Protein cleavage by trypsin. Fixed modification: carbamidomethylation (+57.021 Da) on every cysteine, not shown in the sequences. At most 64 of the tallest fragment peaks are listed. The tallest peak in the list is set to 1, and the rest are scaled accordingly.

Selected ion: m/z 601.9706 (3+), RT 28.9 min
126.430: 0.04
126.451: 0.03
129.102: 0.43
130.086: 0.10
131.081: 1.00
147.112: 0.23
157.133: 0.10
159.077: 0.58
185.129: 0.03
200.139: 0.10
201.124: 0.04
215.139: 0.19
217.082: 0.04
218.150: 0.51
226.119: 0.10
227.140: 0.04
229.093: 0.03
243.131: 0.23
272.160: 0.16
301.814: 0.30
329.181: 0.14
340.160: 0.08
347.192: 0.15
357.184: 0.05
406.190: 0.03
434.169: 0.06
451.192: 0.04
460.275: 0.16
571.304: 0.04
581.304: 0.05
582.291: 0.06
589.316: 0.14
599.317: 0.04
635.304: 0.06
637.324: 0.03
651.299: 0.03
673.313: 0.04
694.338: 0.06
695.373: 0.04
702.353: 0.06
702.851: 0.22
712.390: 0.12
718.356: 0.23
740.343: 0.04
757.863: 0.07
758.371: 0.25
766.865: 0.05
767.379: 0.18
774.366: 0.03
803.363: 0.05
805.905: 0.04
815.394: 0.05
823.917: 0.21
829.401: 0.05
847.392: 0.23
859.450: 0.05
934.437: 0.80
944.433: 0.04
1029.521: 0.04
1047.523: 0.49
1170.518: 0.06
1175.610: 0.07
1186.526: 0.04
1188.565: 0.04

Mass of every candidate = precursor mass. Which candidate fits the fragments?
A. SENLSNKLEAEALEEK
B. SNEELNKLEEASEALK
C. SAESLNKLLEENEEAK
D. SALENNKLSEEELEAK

Candidate D, SALENNKLSEEELEAK. Looking at matched b and y ions, we get 6 for A, 4 for B, 5 for C and 15 for D.

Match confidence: 0.99
Interpreted peaks:
mz,ion
129.102,y1-H2O
130.086,y1-NH3
131.081,a2
147.112,y1
157.133,internal AL-CO
159.077,b2
185.129,internal AL
200.139,y2-H2O
201.124,y2-NH3
215.139,internal LE-CO
217.082,internal SE
218.150,y2
229.093,internal NN
243.131,internal LE
272.160,b3
329.181,y3-H2O
347.192,y3
357.184,internal NNK
460.275,y4
571.304,y5-H2O
589.316,y5
702.353,y12^2+
718.356,y6
740.343,b7-NH3
757.863,y13-H2O^2+
758.371,y13-NH3^2+
766.865,y13^2+
829.401,b15^2+
847.392,y7
934.437,y8
1029.521,y9-H2O
1047.523,y9
1175.610,y10